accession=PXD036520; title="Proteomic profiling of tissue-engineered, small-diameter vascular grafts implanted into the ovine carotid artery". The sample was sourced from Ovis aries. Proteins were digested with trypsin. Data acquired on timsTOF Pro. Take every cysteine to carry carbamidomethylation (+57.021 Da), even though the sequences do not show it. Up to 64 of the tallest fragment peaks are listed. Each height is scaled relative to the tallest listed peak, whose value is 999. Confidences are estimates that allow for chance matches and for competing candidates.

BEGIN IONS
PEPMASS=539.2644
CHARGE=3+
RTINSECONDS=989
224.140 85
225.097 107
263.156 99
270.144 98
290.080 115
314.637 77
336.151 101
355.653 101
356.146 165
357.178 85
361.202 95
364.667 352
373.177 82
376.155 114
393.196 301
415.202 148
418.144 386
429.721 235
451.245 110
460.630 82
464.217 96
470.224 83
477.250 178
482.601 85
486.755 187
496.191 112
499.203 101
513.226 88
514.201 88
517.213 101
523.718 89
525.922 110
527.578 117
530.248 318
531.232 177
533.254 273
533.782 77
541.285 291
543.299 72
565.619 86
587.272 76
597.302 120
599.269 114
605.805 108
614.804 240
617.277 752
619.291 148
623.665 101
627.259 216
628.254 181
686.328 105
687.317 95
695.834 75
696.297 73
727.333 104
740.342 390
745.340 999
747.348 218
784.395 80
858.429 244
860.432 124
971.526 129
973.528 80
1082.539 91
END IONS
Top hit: QVCEQLIQSHMSR
Confidence: 99%
PTMs: only the fixed ones; Calculated monoisotopic mass: 1614.7606 Da; Mass error: +6.6 ppm; Share of listed intensity explained: 62%; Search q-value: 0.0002; Residues whose order the peaks leave open: Q1-C3, M11-R13
Peaks accounted for: 745.34 [y6]; 617.28 [y5]; 740.34 [b6-H2O]; 418.14 [internal-CEQ]; 364.67 [y6-NH3(2+)]; 530.25 [y4]; 393.20 [y3]; 541.29 [y9-H2O(2+)]; 533.25 [prec-H2O(3+)]; 858.43 [y7]; 614.80 [y10(2+)]; 429.72 [y7(2+)]; 627.26 [b5-H2O]; 628.25 [b5-NH3]; 477.25 [y8-H2O(2+)]; 971.53 [y8]; 290.08 [internal-CE]; 599.27 [y5-H2O]; 605.81 [y10-H2O(2+)]; 686.33 [y11-NH3(2+)]; 727.33 [y6-H2O]; 499.20 [b4-H2O]; 517.21 [b4]; 1082.54 [y9-NH3]; 513.23 [y4-NH3]; 373.18 [y6(2+)]